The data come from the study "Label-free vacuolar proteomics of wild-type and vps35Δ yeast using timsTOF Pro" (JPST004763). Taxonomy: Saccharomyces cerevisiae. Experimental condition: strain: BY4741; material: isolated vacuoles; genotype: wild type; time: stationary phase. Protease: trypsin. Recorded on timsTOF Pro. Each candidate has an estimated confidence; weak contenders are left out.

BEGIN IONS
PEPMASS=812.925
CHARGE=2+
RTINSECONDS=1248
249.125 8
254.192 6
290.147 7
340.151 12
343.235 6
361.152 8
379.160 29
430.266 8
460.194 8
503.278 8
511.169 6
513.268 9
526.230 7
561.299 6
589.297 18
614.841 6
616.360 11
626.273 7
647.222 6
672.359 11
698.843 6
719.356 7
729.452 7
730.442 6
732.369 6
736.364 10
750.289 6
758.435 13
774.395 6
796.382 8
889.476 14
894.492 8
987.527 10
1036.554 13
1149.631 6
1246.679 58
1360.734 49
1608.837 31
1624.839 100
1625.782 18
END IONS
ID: YTNPLFMQSISPVK (99%)
Elemental formula: C75H117N17O21S
Calculated mass: 1623.8331 Da
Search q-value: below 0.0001
Taxon: Saccharomyces cerevisiae
Observed mass: 1623.835 Da
Order not fixed by the main ion series: Y1-T2, Q8-I10, P12-K14
Peak assignments: 343.235 is y3, 361.152 is b3-H2O, 379.160 is b3, 430.266 is y4, 561.299 is a5, 589.297 is b5, 614.841 is y11-H2O(2+), 672.359 is y12-NH3(2+), 736.364 is b6, 758.435 is y7, 889.476 is y8, 1036.554 is y9, 1149.631 is y10, 1246.679 is y11, 1360.734 is y12, 1624.839 is prec